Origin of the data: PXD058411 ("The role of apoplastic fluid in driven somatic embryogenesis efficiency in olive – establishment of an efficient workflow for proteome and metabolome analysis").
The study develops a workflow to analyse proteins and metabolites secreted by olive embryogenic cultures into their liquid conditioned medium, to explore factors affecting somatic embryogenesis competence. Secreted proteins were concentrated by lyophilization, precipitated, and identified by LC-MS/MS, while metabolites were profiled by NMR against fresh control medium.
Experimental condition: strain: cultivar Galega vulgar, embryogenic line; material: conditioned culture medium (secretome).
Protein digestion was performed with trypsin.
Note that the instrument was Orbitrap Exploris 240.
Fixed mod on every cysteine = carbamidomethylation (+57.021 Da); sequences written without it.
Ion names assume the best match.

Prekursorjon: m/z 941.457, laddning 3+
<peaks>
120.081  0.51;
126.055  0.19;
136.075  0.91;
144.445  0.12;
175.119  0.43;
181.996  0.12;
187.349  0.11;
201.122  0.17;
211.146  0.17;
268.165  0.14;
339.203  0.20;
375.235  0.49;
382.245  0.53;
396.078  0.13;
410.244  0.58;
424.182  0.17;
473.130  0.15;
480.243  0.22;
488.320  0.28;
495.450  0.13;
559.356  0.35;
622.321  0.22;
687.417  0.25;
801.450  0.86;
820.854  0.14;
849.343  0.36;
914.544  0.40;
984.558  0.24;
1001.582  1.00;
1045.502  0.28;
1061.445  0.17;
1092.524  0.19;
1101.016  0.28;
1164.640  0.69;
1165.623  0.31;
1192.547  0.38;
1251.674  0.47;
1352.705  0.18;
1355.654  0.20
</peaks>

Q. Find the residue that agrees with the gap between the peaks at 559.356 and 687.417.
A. Subtraction gives 128.061, which matches the residue mass of glutamine (Q) (128.059).

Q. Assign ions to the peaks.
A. [(175.119, "y1 +R"), (375.235, "y3 +SI"), (488.320, "y4 +L"), (559.356, "y5 +A"), (687.417, "y6 +Q"), (801.450, "y7 +N"), (914.544, "y8 +L"), (1001.582, "y9 +S"), (1164.640, "y10 +Y"), (1251.674, "y11 +S"), (1352.705, "y12 +T"), (1101.016, "y19^2"), (410.244, "b5"), (622.321, "b7 +PD"), (1045.502, "b11"), (1192.547, "b12 +F"), (984.558, "y9-NH3"), (1092.524, "y19-NH3^2"), (382.245, "a5"), (201.122, "int(SL)"), (211.146, "int(PL)"), (268.165, "int(GPL)"), (339.203, "int(AGPL)"), (424.182, "int(DPPN)"), (120.081, "imm F"), (136.075, "imm Y")]

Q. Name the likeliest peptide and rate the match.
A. AAGPLPDPPNDFYDTSYSLNQALSIR
Reliability: 0.99

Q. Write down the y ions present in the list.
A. y1, y3, y4, y5, y6, y7, y8, y9, y10, y11, y12 and y19.

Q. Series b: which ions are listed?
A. b5, b7, b11 and b12.